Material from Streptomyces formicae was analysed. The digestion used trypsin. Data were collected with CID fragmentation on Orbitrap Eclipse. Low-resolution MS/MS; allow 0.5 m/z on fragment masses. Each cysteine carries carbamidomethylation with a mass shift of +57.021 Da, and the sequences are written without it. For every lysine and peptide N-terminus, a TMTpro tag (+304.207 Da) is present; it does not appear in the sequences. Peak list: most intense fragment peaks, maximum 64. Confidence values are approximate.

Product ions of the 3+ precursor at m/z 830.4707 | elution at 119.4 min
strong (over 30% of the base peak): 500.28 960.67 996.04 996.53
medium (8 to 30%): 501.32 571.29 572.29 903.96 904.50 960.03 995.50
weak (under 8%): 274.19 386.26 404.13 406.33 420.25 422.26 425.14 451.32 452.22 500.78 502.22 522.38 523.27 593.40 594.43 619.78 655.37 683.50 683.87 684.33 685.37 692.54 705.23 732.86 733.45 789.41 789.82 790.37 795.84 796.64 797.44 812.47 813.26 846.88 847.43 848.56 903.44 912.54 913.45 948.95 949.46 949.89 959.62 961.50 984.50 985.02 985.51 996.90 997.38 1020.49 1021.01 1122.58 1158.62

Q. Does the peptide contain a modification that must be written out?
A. No reportable modification.

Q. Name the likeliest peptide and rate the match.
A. FPVFAAALDEVLDLLAPEVR - 0.99

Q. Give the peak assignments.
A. y2 (274.19), y4 (500.28), y5 (571.29), y5 isotope (572.29), b10²⁺ (683.50), y6 (684.33), b12²⁺ (789.41), y15²⁺ (812.47), b14²⁺ (903.96), b15²⁺ (960.03), b16²⁺ (996.04)

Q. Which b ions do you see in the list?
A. b10, b12, b14, b15 and b16.